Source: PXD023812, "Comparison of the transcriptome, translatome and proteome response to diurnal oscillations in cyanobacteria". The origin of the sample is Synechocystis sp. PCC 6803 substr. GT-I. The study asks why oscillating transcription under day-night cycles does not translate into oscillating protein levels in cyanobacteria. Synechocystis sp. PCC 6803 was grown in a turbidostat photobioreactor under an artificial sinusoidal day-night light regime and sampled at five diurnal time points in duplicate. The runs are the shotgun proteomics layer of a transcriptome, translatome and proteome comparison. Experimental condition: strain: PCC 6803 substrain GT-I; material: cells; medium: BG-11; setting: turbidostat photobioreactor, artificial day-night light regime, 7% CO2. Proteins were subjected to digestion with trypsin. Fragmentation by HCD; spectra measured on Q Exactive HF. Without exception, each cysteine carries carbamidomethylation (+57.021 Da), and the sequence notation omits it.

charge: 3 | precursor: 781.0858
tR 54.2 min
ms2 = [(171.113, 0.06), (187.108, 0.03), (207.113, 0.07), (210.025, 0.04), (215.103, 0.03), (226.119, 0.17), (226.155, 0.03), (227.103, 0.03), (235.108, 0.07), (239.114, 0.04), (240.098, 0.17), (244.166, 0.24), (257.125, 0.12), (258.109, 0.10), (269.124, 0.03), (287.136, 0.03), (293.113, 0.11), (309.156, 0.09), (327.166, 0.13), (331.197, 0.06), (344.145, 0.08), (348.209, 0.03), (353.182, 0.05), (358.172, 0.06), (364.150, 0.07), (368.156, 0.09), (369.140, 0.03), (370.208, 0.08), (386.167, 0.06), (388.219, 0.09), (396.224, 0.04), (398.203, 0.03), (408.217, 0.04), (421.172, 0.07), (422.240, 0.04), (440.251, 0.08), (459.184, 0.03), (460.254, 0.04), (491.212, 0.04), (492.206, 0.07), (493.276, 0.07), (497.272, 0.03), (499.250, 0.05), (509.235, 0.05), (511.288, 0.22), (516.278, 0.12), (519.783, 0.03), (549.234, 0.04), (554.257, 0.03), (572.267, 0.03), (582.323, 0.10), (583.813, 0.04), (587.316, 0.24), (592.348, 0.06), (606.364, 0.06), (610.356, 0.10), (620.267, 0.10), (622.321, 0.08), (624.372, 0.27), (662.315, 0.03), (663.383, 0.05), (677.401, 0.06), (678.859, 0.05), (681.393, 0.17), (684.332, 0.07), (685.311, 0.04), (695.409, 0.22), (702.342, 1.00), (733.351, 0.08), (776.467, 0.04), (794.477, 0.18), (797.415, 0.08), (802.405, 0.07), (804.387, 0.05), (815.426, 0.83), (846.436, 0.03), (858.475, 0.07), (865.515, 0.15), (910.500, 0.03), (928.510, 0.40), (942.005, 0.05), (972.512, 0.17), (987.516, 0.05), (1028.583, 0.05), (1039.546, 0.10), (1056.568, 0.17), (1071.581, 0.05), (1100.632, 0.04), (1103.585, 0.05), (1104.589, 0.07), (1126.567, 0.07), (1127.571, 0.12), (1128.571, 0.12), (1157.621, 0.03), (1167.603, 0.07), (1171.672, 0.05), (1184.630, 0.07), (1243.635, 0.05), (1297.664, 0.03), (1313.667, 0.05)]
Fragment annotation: 702.342 [y7] | 815.426 [y8] | 928.510 [y9] | 624.372 [internal-PQTLAI] | 587.316 [y6] | 244.166 [y2] | 511.288 [internal-PQTLA] | 794.477 [b8] | 226.119 [internal-PQ] | 681.393 [b7] | 240.098 [internal-EQ-18] | 1056.568 [y10] | 865.515 [b9] | 327.166 [internal-PQT] | 516.278 [y5] | 257.125 [internal-QQ] | 293.113 [internal-YE] | 1039.546 [y10-17] | 610.356 [b6] | 258.109 [internal-EQ] | 309.156 [internal-PQT-18] | 368.156 [internal-EQQ-18] | 388.219 [y4] | 370.208 [y4-18] | 797.415 [y8-18] | 440.251 [internal-PQTL] | 684.332 [y7-18] | 1184.630 [y11] | 1167.603 [y11-17] | 207.113 [internal-AY-28] | 364.150 [internal-AYE] | 492.206 [internal-AYEQ] | 421.172 [internal-YEQ] | 235.108 [internal-AY] | 331.197 [y3] | 171.113 [b2] | 386.167 [internal-EQQ] | 592.348 [b6-18] | 663.383 [b7-18] | 1028.583 [b10] | 499.250 [y5-17] | 1313.667 [y12] | 408.217 [y8^2] | 583.813 [y11-18^2] | 396.224 [b4] | 549.234 [internal-YEQQ] | 776.467 [b8-18] | 685.311 [y7-17] | 398.203 [internal-APQT] | 497.272 [b5] | 226.155 [y2-18] | 519.783 [y10-18^2] | 910.500 [y9-18] | 1157.621 [b11]
Best candidate: VAPQTLAIAYEQQLIN[+0.9840]AQGSPK [high, 99%]
Elemental formula: C104H169N27O34
Monoisotopic mass: 2340.2325 Da
Precursor neutral mass: 2340.236 Da
Order not shown by the fragments: V1-A2, P3-Q4, P21-K22